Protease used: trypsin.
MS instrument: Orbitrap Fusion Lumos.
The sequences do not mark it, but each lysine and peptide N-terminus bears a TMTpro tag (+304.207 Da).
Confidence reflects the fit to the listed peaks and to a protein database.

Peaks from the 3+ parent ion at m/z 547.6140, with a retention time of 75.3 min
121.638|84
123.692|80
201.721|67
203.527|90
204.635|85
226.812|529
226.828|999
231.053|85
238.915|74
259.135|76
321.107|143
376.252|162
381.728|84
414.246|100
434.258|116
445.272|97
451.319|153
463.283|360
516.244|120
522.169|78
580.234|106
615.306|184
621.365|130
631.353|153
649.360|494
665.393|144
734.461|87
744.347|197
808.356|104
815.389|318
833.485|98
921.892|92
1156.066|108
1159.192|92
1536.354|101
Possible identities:
1) ASWLAEVEEM[Oxidation]R - firm, 99%
Molecular formula: C65[13C]7H114N16[15N]2O23S
Monoisotopic mass: 1639.8200 Da
Mass error: +0.1 ppm
Matched intensity: 42%
Backbone bonds with an ion: 5 of 10
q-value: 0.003
Order not fixed by the main ion series: L4-A5, E6-V7, E8-R11
Fragment assignments: 376.25 b(1), 445.27 b(2)-H2O, 463.28 b(2), 516.24 y(4)-CH4SO, 580.23 y(4), 615.31 y(5)-CH4SO, 621.37 a(3), 631.35 b(3)-H2O, 649.36 b(3), 744.35 y(6)-CH4SO, 808.36 y(6), 815.39 y(7)-CH4SO, 833.49 b(5)